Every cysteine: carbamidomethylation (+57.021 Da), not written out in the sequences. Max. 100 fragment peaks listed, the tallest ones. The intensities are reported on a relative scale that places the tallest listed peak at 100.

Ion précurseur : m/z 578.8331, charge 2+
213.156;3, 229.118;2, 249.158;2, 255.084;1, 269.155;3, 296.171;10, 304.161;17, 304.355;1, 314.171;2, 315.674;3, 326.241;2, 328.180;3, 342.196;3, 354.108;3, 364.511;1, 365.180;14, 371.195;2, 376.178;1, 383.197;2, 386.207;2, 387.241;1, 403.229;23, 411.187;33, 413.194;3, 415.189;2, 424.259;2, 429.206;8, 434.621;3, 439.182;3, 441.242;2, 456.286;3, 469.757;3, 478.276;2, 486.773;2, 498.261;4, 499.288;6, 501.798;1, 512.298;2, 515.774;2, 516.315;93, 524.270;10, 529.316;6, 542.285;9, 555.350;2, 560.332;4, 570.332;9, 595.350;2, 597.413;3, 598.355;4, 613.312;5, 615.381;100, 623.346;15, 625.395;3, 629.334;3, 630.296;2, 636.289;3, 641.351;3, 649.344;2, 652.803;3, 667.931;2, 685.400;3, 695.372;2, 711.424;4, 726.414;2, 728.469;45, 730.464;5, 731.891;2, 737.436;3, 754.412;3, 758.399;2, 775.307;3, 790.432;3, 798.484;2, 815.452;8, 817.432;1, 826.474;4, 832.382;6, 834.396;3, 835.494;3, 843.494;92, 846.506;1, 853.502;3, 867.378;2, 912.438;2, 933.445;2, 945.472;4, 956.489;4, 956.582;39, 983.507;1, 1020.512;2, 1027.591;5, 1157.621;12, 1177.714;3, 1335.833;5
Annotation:
y2	304.161
y3	403.229
y4	516.315
y5	615.381
y6	728.469
y7	843.494
y8	956.582
b3	314.171
b4	429.206
b5	542.285
b6	641.351
b8	853.502
y3-NH3	386.207
y4-NH3	499.288
y5-NH3	598.355
y7-NH3	826.474
b4-H2O	411.187
b5-H2O	524.270
b6-H2O	623.346
b8-H2O	835.494
internal-LD	229.118
Top candidate: EALDLVLVER - 99%
Mods: none | Formula: C51H89N13O17 | Monoisotopic mass: 1155.6499 Da | Mass error: +1.5 ppm | Share of listed intensity explained: 69% | Bonds covered: 7 of 9 | Protein: RagB/SusD domain protein (Fjoh_3944, A5FCW3) | Location: 380-389

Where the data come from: The material is from Flavobacterium johnsoniae. The digest was prepared with trypsin. These spectra were measured on timsTOF Pro.